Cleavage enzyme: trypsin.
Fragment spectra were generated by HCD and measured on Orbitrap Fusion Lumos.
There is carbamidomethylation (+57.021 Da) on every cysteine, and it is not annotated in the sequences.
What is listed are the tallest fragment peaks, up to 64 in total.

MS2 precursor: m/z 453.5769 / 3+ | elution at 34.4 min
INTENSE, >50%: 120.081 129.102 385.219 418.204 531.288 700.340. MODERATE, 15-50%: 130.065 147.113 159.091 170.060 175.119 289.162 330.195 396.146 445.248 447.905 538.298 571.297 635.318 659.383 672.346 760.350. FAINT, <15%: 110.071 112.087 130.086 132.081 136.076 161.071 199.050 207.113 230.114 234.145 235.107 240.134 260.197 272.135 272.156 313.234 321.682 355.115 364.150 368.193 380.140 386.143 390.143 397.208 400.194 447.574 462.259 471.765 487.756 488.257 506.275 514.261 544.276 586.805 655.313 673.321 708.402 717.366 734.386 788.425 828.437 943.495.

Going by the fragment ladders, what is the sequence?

The precursor is at m/z 453.5769, its charge is 3+, and its neutral mass is 1357.709 Da.

The y-ion series, read from the C-terminus, with a start of 19.018 (water plus a proton):
y1 175.119: +156.101 = R
y2 289.162: +114.043 = N
y3 418.204: +129.042 = E
y4 531.288: +113.084 = L/I
y5 659.383: +128.095 = K
y6 788.425: +129.042 = E
Interval from the last y ion to the full peptide (MH+): 570.29 = an unresolved gap

b series from the N-terminal end, starting value H+ (1.007):
b ion 385.219: +384.212 = an unresolved gap
b ion 571.297: +186.078 = W
b ion 700.340: +129.043 = E
b ion 828.437: +128.097 = K

From these steps alone: <384.212>WEKLENR. Leu and Ile weigh the same, so both are written L.

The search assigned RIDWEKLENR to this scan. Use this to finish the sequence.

RID weighs 384.212, for the gap of 384.212.
Whole peptide: calculated 1357.710 Da, measured 1357.709.

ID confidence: near certain, 99%
Fragment assignments: imm R-NH3 (112.087) | imm W (159.091) | y1+ (175.119) | y2-NH3+ (272.135) | y2+ (289.162) | y5-NH3++ (321.682) | y5++ (330.195) | b3-NH3+ (368.193) | b3+ (385.219) | y3-H2O+ (400.194) | y3+ (418.204) | precursor-H2O+++ (447.574) | precursor-NH3+++ (447.905) | b7-H2O++ (462.259) | y7++ (487.756) | y7++ isotope (488.257) | y4-NH3+ (514.261) | y4+ (531.288) | b4+ (571.297) | y5+ (659.383) | a5+ (672.346) | b5+ (700.340) | y6+ (788.425) | b6+ (828.437)